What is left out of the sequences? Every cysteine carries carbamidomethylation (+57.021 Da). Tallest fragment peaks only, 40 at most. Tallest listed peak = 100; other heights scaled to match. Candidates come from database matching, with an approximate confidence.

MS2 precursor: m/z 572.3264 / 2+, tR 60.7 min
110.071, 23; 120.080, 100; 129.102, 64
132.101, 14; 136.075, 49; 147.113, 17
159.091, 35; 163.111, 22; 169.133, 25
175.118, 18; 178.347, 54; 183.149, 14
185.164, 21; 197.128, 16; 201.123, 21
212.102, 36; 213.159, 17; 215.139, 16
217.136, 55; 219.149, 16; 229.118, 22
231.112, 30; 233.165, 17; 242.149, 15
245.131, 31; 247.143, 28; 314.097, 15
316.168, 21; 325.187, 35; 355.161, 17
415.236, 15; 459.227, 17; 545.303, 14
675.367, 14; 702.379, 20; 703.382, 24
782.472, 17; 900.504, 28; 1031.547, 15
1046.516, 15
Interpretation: MLAVLEQNIL, 0.65
Fragment ions: 132.101 -> y1, 217.136 -> a2, 245.131 -> b2, 316.168 -> b3, 415.236 -> b4

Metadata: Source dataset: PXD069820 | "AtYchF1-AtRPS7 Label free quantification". Organism(s): Arabidopsis thaliana. The sample: material: whole seedlings; time: 11 days old. Digested with trypsin. Recorded with HCD fragmentation (instrument: Orbitrap Fusion Lumos).